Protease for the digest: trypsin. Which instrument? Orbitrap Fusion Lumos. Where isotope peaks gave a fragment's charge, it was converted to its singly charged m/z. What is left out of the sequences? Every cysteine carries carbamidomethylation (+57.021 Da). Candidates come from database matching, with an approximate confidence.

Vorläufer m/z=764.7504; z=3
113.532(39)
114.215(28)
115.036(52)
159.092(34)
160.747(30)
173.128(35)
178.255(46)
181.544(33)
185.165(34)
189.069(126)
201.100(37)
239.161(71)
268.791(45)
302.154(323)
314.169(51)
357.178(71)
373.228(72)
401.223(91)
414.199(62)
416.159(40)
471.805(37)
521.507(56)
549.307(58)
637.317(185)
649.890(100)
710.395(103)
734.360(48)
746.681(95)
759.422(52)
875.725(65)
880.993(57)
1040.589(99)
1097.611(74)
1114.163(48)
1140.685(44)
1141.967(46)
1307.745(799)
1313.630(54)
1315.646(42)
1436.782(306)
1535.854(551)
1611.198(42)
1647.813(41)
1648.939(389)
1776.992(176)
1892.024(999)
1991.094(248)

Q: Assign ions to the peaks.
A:
y(2): 314.169
y(5): 637.317
y(9): 1040.589
y(10): 1097.611
y(10)++: 549.307
y(12): 1307.745
y(13): 1436.782
y(14): 1535.854
y(15): 1648.939
y(16): 1776.992
y(17): 1892.024
y(18): 1991.094
b(2): 189.069
b(3): 302.154
b(4): 401.223
y(14)-H2O++: 759.422
a(4): 373.228
int(DQL): 357.178

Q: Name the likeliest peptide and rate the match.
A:
#1 MGLVDQLVEPLGPGLK(+8)PPEER(+10) - 0.99

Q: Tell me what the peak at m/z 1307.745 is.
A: Ion: y(12). m/z: 1307.745. Corresponds to the last 12 residues (PLGPGLKPPEER), charge 1+.

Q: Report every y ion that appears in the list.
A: y2, y5, y9, y10, y12, y13, y14, y15, y16, y17 and y18.

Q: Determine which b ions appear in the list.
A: b2, b3 and b4.

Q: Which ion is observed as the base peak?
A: That peak, m/z 1892.024, is y(17): the last 17 residues (DQLVEPLGPGLKPPEER), charge 1+.